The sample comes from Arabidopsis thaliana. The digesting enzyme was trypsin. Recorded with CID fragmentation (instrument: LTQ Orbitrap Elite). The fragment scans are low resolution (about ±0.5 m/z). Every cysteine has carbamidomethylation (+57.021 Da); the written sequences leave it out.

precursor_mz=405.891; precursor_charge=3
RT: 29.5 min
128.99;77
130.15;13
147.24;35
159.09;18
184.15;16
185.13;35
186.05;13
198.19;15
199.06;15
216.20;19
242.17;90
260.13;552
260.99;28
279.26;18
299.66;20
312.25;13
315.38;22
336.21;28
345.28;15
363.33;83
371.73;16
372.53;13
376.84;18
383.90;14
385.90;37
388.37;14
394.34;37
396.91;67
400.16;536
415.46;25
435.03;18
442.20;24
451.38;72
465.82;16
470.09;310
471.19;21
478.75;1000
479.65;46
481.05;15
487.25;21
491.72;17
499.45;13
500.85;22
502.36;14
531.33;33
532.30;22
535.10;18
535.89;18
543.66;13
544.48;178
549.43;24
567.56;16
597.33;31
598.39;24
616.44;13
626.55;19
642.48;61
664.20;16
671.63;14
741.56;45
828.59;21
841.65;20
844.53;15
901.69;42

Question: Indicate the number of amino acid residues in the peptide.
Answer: It has 10 residues.

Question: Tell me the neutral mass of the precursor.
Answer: Take the m/z, subtract 1.00728, multiply what remains by 3, and you get 1214.651 Da.

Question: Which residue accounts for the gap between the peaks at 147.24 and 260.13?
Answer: Here the gap is 112.89, a match for leucine or isoleucine (L/I) with its residue mass of 113.08.

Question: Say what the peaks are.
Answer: 128.99: y(1)-H2O+, 147.24: y(1)+, 242.17: b(2)+, 260.13: y(2)+, 363.33: b(6)++ or y(9)+++, 400.16: precursor-H2O+++, 470.09: b(8)-H2O++ or b(8)-NH3++, 478.75: b(8)++, 544.48: y(9)++

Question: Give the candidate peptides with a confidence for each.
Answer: {"KLENLQDDLK": 0.95}